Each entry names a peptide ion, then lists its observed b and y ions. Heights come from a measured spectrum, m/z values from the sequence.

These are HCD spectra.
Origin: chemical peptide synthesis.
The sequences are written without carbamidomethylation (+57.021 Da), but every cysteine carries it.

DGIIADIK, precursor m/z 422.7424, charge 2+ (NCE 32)
[147.113] 32 = y1, [173.056] 12 = b2, [260.197] 86 = y2, [280.176] 2 = y5++, [286.140] 20 = b3, [336.718] 1 = y6++
[375.224] 20 = y3, [399.224] 1 = b4, [446.261] 52 = y4, [470.261] 1 = b5, [559.345] 100 = y5, [672.429] 6 = y6
[729.451] 2 = y7

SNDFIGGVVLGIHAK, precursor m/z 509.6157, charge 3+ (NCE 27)
[147.113] 4 = y1, [202.082] 41 = b2, [218.150] 8 = y2, [263.161] 2 = y5++, [317.109] 31 = b3, [319.703] 16 = y6++
[355.209] 19 = y3, [369.237] 18 = y7++, [418.771] 3 = y8++, [447.282] 9 = y9++, [464.178] 10 = b4, [468.293] 9 = y4
[475.793] 65 = y10++, [525.314] 100 = y5, [532.335] 63 = y11++, [577.262] 4 = b5, [605.869] 22 = y12++, [638.398] 90 = y6
[663.382] 35 = y13++, [691.305] 9 = b7, [720.404] 5 = y14++, [737.467] 60 = y7, [790.373] 12 = b8, [836.535] 7 = y8
[889.441] 6 = b9, [893.557] 13 = y9, [950.578] 52 = y10, [1063.662] 6 = y11

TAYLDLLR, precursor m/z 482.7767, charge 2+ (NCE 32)
[173.092] 36 = b2, [175.119] 21 = y1, [288.203] 5 = y2, [336.155] 12 = b3, [396.734] 3 = y6++, [401.287] 21 = y3
[432.253] 2 = y7++, [516.314] 52 = y4, [629.398] 56 = y5, [792.461] 100 = y6, [863.499] 14 = y7

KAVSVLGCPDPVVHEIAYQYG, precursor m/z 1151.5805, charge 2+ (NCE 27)
[299.208] 13 = b3, [367.161] 10 = y3, [386.240] 7 = b4, [485.308] 24 = b5, [530.225] 8 = y4, [598.392] 32 = b6
[601.262] 5 = y5, [655.414] 11 = b7, [714.346] 8 = y6, [730.390] 7 = b14++, [794.911] 36 = b15++, [815.444] 37 = b8
[843.388] 3 = y7, [851.453] 51 = b16++, [886.972] 68 = b17++, [968.503] 65 = b18++, [980.447] 18 = y8, [1027.524] 45 = b10
[1032.533] 100 = b19++, [1079.516] 6 = y9, [1114.064] 67 = b20++, [1223.645] 7 = b12, [1275.637] 19 = y11, [1322.714] 12 = b13
[1459.773] 4 = b14, [1487.717] 12 = y13

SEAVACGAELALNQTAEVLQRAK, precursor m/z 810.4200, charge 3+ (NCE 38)
[147.113] 23 = y1, [217.082] 20 = b2, [218.150] 5 = y2, [288.119] 100 = b3, [374.251] 13 = y3, [387.187] 6 = b4
[458.225] 16 = b5, [502.310] 16 = y4, [615.394] 41 = y5, [629.349] 7 = y11++, [714.462] 25 = y6, [721.410] 8 = y13++
[843.505] 27 = y7, [914.542] 32 = y8, [986.518] 11 = y18++, [1015.589] 53 = y9, [1143.648] 29 = y10, [1257.691] 58 = y11
[1370.775] 39 = y12, [1441.812] 35 = y13, [1554.896] 9 = y14

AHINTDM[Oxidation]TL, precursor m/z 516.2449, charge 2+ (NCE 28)
[132.102] 50 = y1, [209.103] 79 = b2, [233.150] 79 = y2, [322.187] 40 = b3, [326.656] 17 = b6++, [380.185] 6 = y3
[400.174] 51 = b7++, [436.230] 19 = b4, [450.698] 17 = b8++, [537.278] 16 = b5, [652.305] 83 = b6, [799.340] 100 = b7
[900.388] 40 = b8

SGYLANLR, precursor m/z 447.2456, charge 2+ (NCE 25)
[145.061] 5 = b2, [175.119] 4 = y1, [288.203] 3 = y2, [293.687] 3 = y5++, [308.124] 45 = b3, [375.219] 11 = y6++
[402.246] 20 = y3, [403.730] 1 = y7++, [421.208] 6 = b4, [473.283] 100 = y4, [492.245] 2 = b5, [586.367] 88 = y5
[749.430] 15 = y6, [806.452] 5 = y7

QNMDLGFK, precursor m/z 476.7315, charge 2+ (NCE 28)
[147.113] 44 = y1, [243.109] 9 = b2, [294.181] 24 = y2, [351.203] 100 = y3, [355.681] 11 = y6++, [374.149] 2 = b3
[412.702] 3 = y7++, [464.287] 98 = y4, [489.176] 1 = b4, [579.314] 79 = y5, [659.282] 1 = b6, [710.354] 67 = y6
[806.350] 2 = b7, [824.397] 23 = y7

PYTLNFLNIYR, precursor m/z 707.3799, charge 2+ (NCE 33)
[175.119] 100 = y1, [261.123] 61 = b2, [338.182] 10 = y2, [362.171] 46 = b3, [413.235] 7 = y6++, [451.266] 11 = y3
[565.309] 26 = y4, [678.393] 31 = y5, [825.462] 34 = y6, [939.505] 53 = y7, [1052.589] 31 = y8, [1153.636] 65 = y9
[1316.700] 23 = y10

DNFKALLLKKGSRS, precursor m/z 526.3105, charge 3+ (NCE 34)
[106.050] 82 = y1, [230.077] 65 = b2, [253.124] 4 = b4++, [262.151] 5 = y2, [267.653] 19 = y5++, [331.701] 27 = y6++
[349.183] 5 = y3, [377.146] 7 = b3, [388.243] 11 = y7++, [406.204] 78 = y4, [444.785] 10 = y8++, [534.299] 100 = y5
[536.846] 78 = y10++, [586.364] 5 = b10++, [600.893] 67 = y11++, [662.394] 33 = y6, [674.427] 39 = y12++, [689.362] 18 = b6
[802.446] 17 = b7, [888.562] 4 = y8

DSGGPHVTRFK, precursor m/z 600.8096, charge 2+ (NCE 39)
[147.113] 100 = y1, [294.181] 13 = y2, [394.232] 17 = y6++, [442.759] 24 = y7++, [454.223] 18 = b9++, [543.296] 33 = y10++
[551.221] 26 = b6, [551.330] 25 = y4, [650.398] 35 = y5, [787.457] 26 = y6

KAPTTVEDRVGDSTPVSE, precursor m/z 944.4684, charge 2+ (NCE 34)
[148.060] 14 = y1, [200.139] 23 = b2, [235.092] 54 = y2, [297.192] 3 = b3, [334.161] 6 = y3, [398.240] 4 = b4
[431.214] 100 = y4, [532.261] 6 = y5, [619.293] 2 = y6, [635.325] 5 = b12++, [729.365] 10 = b14++, [777.892] 6 = b15++
[827.426] 17 = b16++, [842.425] 5 = b8, [844.902] 11 = y16++, [870.942] 6 = b17++, [880.421] 5 = y17++, [998.527] 5 = b9
[1046.511] 16 = y10, [1161.538] 16 = y11, [1269.643] 7 = b12, [1290.581] 17 = y12, [1389.649] 8 = y13, [1457.723] 7 = b14
[1490.697] 7 = y14, [1591.745] 4 = y15, [1688.797] 4 = y16

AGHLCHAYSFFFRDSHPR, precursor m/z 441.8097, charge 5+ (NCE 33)
[129.066] 5 = b2, [136.589] 13 = y2++, [137.082] 6 = y3+++, [175.119] 41 = y1, [205.119] 4 = y3++, [226.104] 1 = b6+++
[248.635] 12 = y4++, [266.125] 23 = b3, [272.172] 100 = y2, [338.653] 27 = b6++, [354.514] 1 = y8+++, [374.171] 12 = b7++
[379.209] 7 = b4, [382.171] 3 = b10+++, [384.199] 4 = y6++, [403.537] 1 = y9+++, [409.231] 5 = y3, [432.548] 1 = y10+++
[455.703] 5 = b8++, [457.733] 22 = y7++, [496.263] 28 = y4, [499.219] 6 = b9++, [531.267] 42 = y8++, [539.240] 7 = b5
[556.267] 5 = y13+++, [604.802] 30 = y9++, [609.611] 2 = y14+++, [611.290] 8 = y5, [648.318] 78 = y10++, [676.298] 9 = b6
[729.849] 25 = y11++, [747.336] 4 = b7, [765.368] 17 = y12++, [833.897] 2 = y13++

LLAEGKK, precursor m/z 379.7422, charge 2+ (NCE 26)
[147.113] 22 = y1, [227.175] 12 = b2, [532.309] 100 = y5, [645.393] 65 = y6